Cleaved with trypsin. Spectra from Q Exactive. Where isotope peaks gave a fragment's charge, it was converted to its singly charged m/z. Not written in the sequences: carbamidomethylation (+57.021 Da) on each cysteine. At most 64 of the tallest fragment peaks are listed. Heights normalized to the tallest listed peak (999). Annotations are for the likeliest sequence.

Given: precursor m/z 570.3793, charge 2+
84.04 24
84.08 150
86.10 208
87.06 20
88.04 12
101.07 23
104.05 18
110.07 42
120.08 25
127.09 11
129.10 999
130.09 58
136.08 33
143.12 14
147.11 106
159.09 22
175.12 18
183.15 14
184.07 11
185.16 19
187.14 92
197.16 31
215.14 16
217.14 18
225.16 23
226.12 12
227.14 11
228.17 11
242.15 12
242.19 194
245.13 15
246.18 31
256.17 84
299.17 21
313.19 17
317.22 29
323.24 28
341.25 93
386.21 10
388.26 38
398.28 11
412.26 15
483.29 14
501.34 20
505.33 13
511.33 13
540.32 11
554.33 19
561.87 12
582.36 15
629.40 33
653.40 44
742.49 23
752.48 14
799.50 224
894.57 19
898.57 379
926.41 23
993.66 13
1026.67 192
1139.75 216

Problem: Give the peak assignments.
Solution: 147.11 y1, 246.18 y2, 317.22 y3, 388.26 y4, 501.34 y5, 629.40 y6, 742.49 y7, 799.50 y8, 898.57 y9, 1026.67 y10, 242.19 b2, 341.25 b3, 398.28 b4, 894.57 b9, 129.10 y1-H2O, 130.09 y1-NH3, 228.17 y2-H2O, 505.33 y10-NH3^2+, 225.16 b2-NH3, 323.24 b3-H2O, 561.87 precursor-NH3^2+, 1139.75 precursor, 242.15 int(LQ), 256.17 int(IAA), 299.17 int(GLQ), 313.19 int(QIA), 84.04 immonium Q-NH3, 84.08 immonium K-NH3, 86.10 immonium L/I, 101.07 immonium Q

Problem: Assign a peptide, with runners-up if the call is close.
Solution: {"LKVGLQIAAVK": "99%"}

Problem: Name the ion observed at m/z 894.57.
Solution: m/z 894.57, ion b9, the first 9 residues (LKVGLQIAA), charge 1+.

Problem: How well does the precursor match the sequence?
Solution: The m/z calculates to 570.3792, so the error is +0.2 ppm.